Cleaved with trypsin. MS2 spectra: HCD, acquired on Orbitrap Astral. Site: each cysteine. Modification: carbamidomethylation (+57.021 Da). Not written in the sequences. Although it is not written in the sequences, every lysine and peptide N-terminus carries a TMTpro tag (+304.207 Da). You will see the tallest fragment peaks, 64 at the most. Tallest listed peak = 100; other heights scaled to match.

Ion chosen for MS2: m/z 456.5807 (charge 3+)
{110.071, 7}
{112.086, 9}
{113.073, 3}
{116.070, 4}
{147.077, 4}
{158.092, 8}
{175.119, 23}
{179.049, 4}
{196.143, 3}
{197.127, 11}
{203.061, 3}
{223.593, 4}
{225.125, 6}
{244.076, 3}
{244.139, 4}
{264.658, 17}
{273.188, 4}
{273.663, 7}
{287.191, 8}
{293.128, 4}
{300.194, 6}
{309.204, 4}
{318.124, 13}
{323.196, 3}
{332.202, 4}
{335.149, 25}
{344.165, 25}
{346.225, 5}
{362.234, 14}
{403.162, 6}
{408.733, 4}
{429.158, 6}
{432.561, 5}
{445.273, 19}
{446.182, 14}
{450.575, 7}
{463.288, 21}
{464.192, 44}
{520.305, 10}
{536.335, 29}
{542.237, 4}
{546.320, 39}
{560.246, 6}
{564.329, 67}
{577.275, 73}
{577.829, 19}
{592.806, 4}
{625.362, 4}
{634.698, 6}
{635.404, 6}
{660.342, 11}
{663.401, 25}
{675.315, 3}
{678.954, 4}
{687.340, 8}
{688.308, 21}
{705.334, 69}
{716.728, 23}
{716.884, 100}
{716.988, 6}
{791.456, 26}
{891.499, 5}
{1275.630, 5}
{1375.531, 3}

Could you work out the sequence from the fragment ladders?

The precursor, m/z 456.5807 with charge state 3+, has neutral mass 1366.720 Da.

y series, C-terminal end first, starting from the mass of water plus a proton (19.018):
y1 175.119: +156.101 = R
y2 335.149: +160.030 = C(+57.02)
y3 464.192: +129.043 = E
y4 577.275: +113.083 = L/I
y5 705.334: +128.059 = Q
Whole peptide (MH+) minus the last y ion: 662.39 = a stretch of undetermined residues

b series (read from the N-terminus; start 1.007, a proton):
b1 362.234: +361.227 = G with the terminal +304.21
b2 463.288: +101.054 = T
b3 564.329: +101.041 = T
b4 663.401: +99.072 = V
b5 791.456: +128.055 = Q

GTTVQLECR, calculated mass 1366.720 Da, is the peptide that was matched. Caveat: nothing in these steps tells L from I.

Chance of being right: 99%
Assigned peaks:
- immonium R-NH3, 112.086
- y1-NH3, 158.092
- y1, 175.119
- y3-H2O++, 223.593
- y2-NH3, 318.124
- y2, 335.149
- y5-H2O++, 344.165
- b1, 362.234
- internal-LEC, 403.162
- b2-H2O, 445.273
- y3-H2O, 446.182
- p-H2O+++, 450.575
- b2, 463.288
- y3, 464.192
- a3, 536.335
- b3-H2O, 546.320
- y4-NH3, 560.246
- b3, 564.329
- y4, 577.275
- a4, 635.404
- b4, 663.401
- y5-NH3, 688.308
- y5, 705.334
- b5, 791.456